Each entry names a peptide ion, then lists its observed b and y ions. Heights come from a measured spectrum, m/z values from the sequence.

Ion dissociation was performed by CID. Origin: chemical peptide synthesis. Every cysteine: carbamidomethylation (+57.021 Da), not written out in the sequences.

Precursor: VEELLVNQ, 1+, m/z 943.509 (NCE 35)
<pre>
  358.161 : 3 = b3
  360.188 : 2 = y3
  471.245 : 7 = b4
  473.272 : 5 = y4
  584.329 : 36 = b5
  586.356 : 4 = y5
  683.397 : 100 = b6
  715.398 : 5 = y6
  797.440 : 31 = b7
</pre>

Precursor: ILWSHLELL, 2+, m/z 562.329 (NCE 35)
<pre>
  227.175 : 18 = b2
  245.186 : 43 = y2
  356.205 : 3 = y6^2
  374.229 : 2 = y3
  413.255 : 6 = b3
  440.240 : 17 = b7^2
  449.245 : 10 = y7^2
  487.313 : 10 = y4
  496.782 : 97 = b8^2
  500.287 : 2 = b4
  505.787 : 17 = y8^2
  624.372 : 4 = y5
  637.346 : 5 = b5
  711.404 : 9 = y6
  750.430 : 9 = b6
  879.472 : 100 = b7
  897.483 : 58 = y7
  992.556 : 62 = b8
  1010.567 : 2 = y8
</pre>

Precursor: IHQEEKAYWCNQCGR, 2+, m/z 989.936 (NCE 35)
<pre>
  379.209 : 27 = b3
  392.171 : 10 = y3
  490.695 : 4 = y7^2
  508.251 : 27 = b4
  520.230 : 6 = y4
  634.273 : 29 = y5
  637.294 : 50 = b5
  671.793 : 6 = y10^2
  730.325 : 6 = b11^2
  765.389 : 38 = b6
  794.303 : 75 = y6
  800.835 : 4 = y12^2
  836.426 : 40 = b7
  864.865 : 60 = y13^2
  874.369 : 6 = b13^2
  933.394 : 4 = y14^2
  980.383 : 85 = y7
  999.489 : 17 = b8
  1143.446 : 100 = y8
  1185.569 : 23 = b9
  1214.483 : 85 = y9
  1342.578 : 35 = y10
  1345.599 : 15 = b10
  1459.642 : 4 = b11
  1471.620 : 15 = y11
  1587.701 : 2 = b12
  1600.663 : 12 = y12
  1728.722 : 4 = y13
</pre>

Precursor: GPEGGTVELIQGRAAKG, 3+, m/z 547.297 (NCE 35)
<pre>
  155.081 : 2 = b2
  204.134 : 1 = y2
  280.169 : 1 = y6^2
  284.124 : 11 = b3
  341.146 : 3 = b4
  344.198 : 3 = y7^2
  398.167 : 3 = b5
  400.741 : 5 = y8^2
  457.283 : 7 = y9^2
  499.215 : 3 = b6
  502.310 : 2 = y5
  521.804 : 10 = y10^2
  559.331 : 5 = y6
  571.338 : 14 = y11^2
  598.283 : 1 = b7
  621.862 : 10 = y12^2
  647.841 : 1 = b13^2
  650.373 : 28 = y13^2
  678.883 : 100 = y14^2
  687.390 : 7 = y7
  718.878 : 2 = b15^2
  727.326 : 3 = b8
  743.405 : 74 = y15^2
  800.474 : 2 = y8
  840.410 : 4 = b9
</pre>

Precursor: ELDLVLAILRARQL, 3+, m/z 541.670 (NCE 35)
<pre>
  243.134 : 1 = b2
  322.204 : 1 = y5^2
  378.746 : 6 = y6^2
  435.288 : 11 = y7^2
  471.245 : 25 = b4
  487.299 : 2 = y4
  527.348 : 100 = y9^2
  576.882 : 52 = y10^2
  633.424 : 6 = y11^2
  682.425 : 4 = b12^2
  690.938 : 13 = y12^2
  746.454 : 4 = b13^2
  747.480 : 4 = y13^2
</pre>

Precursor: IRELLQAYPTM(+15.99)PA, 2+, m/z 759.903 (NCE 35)
<pre>
  334.143 : 3 = y3
  512.319 : 2 = b4
  532.244 : 57 = y5
  625.403 : 8 = b5
  666.853 : 12 = b11^2
  695.307 : 16 = y6
  715.379 : 3 = b12^2
  753.462 : 3 = b6
  824.499 : 17 = b7
  894.403 : 5 = y8
  987.562 : 100 = b8
  1007.487 : 2 = y9
  1084.615 : 1 = b9
  1185.663 : 4 = b10
  1332.698 : 30 = b11
</pre>

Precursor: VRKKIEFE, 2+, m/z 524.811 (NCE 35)
<pre>
  256.177 : 4 = b2
  256.687 : 1 = b4^2
  295.129 : 23 = y2
  313.229 : 1 = b5^2
  377.750 : 13 = b6^2
  384.272 : 5 = b3
  424.171 : 1 = y3
  451.285 : 100 = b7^2
  475.277 : 3 = y7^2
  512.367 : 12 = b4
  537.255 : 1 = y4
  625.451 : 14 = b5
  665.350 : 4 = y5
  754.493 : 33 = b6
  793.445 : 5 = y6
  901.562 : 2 = b7
</pre>

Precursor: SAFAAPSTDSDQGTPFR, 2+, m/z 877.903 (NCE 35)
<pre>
  306.145 : 1 = b3
  322.187 : 1 = y2
  377.182 : 4 = b4
  419.240 : 16 = y3
  448.219 : 16 = b5
  577.309 : 4 = y5
  605.770 : 2 = y11^2
  632.304 : 3 = b7
  654.297 : 19 = y12^2
  689.815 : 9 = y13^2
  705.368 : 4 = y6
  725.334 : 7 = y14^2
  733.352 : 4 = b8
  798.868 : 10 = y15^2
  820.395 : 7 = y7
  834.387 : 1 = y16^2
  848.378 : 3 = b9
  907.427 : 6 = y8
  935.411 : 1 = b10
  1022.454 : 7 = y9
  1050.438 : 2 = b11
  1123.501 : 4 = y10
  1178.496 : 4 = b12
  1210.533 : 5 = y11
  1235.517 : 2 = b13
  1307.586 : 100 = y12
  1336.565 : 12 = b14
  1378.623 : 9 = y13
  1449.661 : 1 = y14
</pre>

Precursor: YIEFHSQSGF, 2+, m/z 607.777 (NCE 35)
<pre>
  223.108 : 12 = y2
  277.155 : 34 = b2
  310.140 : 13 = y3
  389.182 : 3 = b6^2
  406.197 : 10 = b3
  438.198 : 2 = y4
  453.211 : 1 = b7^2
  469.704 : 5 = y8^2
  496.727 : 7 = b8^2
  525.230 : 59 = y5
  553.266 : 5 = b4
  662.289 : 12 = y6
  690.325 : 12 = b5
  777.357 : 5 = b6
  809.358 : 25 = y7
  905.415 : 35 = b7
  938.400 : 100 = y8
  992.447 : 23 = b8
  1049.469 : 21 = b9
  1051.484 : 3 = y9
</pre>